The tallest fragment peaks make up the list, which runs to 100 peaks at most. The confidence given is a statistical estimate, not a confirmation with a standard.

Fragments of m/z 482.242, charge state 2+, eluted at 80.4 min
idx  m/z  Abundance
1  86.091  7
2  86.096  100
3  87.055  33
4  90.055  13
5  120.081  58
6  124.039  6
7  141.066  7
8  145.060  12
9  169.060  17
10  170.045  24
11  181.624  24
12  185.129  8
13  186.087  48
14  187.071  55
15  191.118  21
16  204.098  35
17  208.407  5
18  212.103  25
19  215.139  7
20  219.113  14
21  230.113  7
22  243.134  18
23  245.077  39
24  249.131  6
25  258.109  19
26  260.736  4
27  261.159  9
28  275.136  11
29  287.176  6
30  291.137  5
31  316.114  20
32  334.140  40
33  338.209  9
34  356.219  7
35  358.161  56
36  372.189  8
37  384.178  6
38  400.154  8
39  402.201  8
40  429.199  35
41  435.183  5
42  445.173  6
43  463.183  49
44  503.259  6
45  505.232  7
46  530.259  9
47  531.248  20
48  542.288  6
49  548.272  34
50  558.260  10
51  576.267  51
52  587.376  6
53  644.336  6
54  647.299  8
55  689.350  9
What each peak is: 90.055 -> y1 | 204.098 -> y2 | 275.136 -> y3 | 219.113 -> b2 | 334.140 -> b3 | 463.183 -> b4 | 576.267 -> b5 | 689.350 -> b6 | 186.087 -> y2-H2O | 187.071 -> y2-NH3 | 258.109 -> y3-NH3 | 445.173 -> b4-H2O | 558.260 -> b5-H2O | 191.118 -> a2 | 548.272 -> a5 | 185.129 -> IA internal | 215.139 -> EL-CO internal | 243.134 -> EL internal | 245.077 -> DE internal | 316.114 -> ADE internal | 338.209 -> ELI-H2O internal | 356.219 -> ELI internal | 358.161 -> DEL internal | 429.199 -> ADEL internal | 86.096 -> immonium L/I | 87.055 -> immonium N | 120.081 -> immonium F
Hits:
  FADELIANA	0.99
PTMs: none
Elemental formula: C43H66N10O15
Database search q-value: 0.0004
Precursor neutral mass: 962.469 Da

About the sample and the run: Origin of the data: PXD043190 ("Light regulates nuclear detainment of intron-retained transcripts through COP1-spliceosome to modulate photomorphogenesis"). The material is from Arabidopsis thaliana. Enzyme used for proteolysis: trypsin. Fragmentation was carried out by HCD, with Orbitrap Fusion as the instrument.